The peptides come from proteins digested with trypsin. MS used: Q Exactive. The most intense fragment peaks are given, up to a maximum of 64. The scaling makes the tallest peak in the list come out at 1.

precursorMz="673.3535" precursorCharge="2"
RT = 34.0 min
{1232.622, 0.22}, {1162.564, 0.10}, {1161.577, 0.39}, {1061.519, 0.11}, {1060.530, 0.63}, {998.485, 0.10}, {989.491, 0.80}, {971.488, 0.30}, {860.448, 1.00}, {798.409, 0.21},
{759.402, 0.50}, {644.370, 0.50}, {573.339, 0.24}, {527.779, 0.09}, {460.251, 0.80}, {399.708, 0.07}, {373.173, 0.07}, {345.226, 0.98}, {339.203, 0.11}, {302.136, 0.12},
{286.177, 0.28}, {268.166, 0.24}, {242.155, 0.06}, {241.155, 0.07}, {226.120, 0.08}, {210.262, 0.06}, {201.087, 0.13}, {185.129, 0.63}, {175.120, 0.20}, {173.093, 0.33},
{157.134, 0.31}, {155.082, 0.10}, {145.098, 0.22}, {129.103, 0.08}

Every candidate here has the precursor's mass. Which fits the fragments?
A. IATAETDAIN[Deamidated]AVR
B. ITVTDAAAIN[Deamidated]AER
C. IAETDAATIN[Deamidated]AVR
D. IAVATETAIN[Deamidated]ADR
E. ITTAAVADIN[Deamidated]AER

A; IATAETDAIN[Deamidated]AVR.

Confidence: 99%
Peaks accounted for: [(145.098, "AT-CO internal"), (155.082, "AT-H2O internal"), (157.134, "a2"), (173.093, "AT internal"), (175.120, "y1"), (185.129, "b2"), (201.087, "AE internal"), (268.166, "b3-H2O"), (286.177, "b3"), (302.136, "TAE internal"), (339.203, "b4-H2O"), (345.226, "y3"), (373.173, "ATAE internal"), (460.251, "y4"), (573.339, "y5"), (644.370, "y6"), (759.402, "y7"), (860.448, "y8"), (971.488, "y9-H2O"), (989.491, "y9"), (1060.530, "y10"), (1161.577, "y11"), (1232.622, "y12")]